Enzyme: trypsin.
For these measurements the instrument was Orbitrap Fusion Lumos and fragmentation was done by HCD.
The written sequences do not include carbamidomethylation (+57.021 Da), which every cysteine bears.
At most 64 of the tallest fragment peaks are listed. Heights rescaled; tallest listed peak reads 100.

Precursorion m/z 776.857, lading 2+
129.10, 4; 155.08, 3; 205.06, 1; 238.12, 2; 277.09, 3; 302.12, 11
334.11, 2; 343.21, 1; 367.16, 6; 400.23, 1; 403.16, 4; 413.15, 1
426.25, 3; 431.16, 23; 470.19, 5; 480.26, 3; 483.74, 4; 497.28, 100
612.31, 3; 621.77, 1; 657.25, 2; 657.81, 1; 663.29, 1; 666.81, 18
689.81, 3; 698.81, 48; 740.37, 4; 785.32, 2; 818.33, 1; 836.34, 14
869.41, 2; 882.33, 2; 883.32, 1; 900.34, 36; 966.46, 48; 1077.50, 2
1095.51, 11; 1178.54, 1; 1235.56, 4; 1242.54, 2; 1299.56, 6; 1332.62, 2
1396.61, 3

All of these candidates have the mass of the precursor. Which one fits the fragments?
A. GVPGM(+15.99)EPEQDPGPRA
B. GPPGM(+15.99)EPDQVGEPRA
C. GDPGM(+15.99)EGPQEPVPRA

A, that is, GVPGM(+15.99)EPEQDPGPRA.

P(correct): 0.99
Fragment annotation: a(2) at 129.10 | internal PG at 155.08 | internal GM(+15.99) at 205.06 | internal M(+15.99)E at 277.09 | internal PGM(+15.99) at 302.12 | internal GM(+15.99)E at 334.11 | y(3) at 343.21 | internal DPGP at 367.16 | y(4) at 400.23 | internal PGM(+15.99)E at 431.16 | internal PEQD at 470.19 | y(5)-NH3 at 480.26 | y(9)(2+) at 483.74 | y(5) at 497.28 | y(6) at 612.31 | y(11)(2+) at 621.77 | internal PGM(+15.99)EPE at 657.25 | y(13)-CH4SO(2+) at 666.81 | y(13)-H2O(2+) at 689.81 | y(13)(2+) at 698.81 | y(7) at 740.37 | y(8) at 869.41 | y(9) at 966.46 | y(10)-H2O at 1077.50 | y(10) at 1095.51 | y(11)-CH4SO at 1178.54 | y(12)-CH4SO at 1235.56 | y(11) at 1242.54 | y(12) at 1299.56 | y(13)-CH4SO at 1332.62 | y(13) at 1396.61